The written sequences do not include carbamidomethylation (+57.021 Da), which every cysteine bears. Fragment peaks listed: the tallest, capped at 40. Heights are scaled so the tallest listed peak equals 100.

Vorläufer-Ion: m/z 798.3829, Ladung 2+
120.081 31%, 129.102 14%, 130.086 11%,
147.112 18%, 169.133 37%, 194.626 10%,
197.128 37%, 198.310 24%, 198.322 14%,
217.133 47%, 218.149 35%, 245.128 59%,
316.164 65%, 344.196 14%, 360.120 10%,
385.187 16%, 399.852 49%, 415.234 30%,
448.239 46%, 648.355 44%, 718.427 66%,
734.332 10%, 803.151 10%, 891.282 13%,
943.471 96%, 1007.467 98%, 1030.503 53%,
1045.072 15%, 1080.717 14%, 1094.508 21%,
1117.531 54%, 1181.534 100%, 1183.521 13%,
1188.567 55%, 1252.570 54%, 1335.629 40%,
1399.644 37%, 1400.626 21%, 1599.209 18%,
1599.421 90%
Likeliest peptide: VPFASSPM[+15.9949]DTVTEAK
Chance of being right: 99%
Not ruled out: none found
Mods: oxidation on M8
Molecular formula: C69H110N16O25S
Error: -2.3 ppm
From protein: Inosine-5'-monophosphate dehydrogenase (G4V9I5)
Position in protein: 58-72
Organism: Schistosoma mansoni
Neutral mass: 1594.751 Da
Order not fixed by the main ion series: V1-P2, P7-D9, T10-V11, T12-E13
Labelled peaks: 120.081 immonium F | 129.102 y1-18 | 130.086 y1-17 | 147.112 y1 | 169.133 a2 | 197.128 b2 | 217.133 int PF-28 | 218.149 y2 | 245.128 int PF | 316.164 int PFA | 344.196 b3 | 360.120 int PM[+15.9949]D | 415.234 b4 | 448.239 y4 | 648.355 y6 | 943.471 y9-64 | 1007.467 y9 | 1030.503 y10-64 | 1094.508 y10 | 1117.531 y11-64 | 1181.534 y11 | 1188.567 y12-64 | 1252.570 y12 | 1399.644 y13

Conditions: The sample comes from Schistosoma mansoni. Experimental condition: material: esophageal fragment of adult worm; time: adult, 45 days after mouse infection. The digestion used trypsin. The experiment used Q Exactive HF as its mass spectrometer.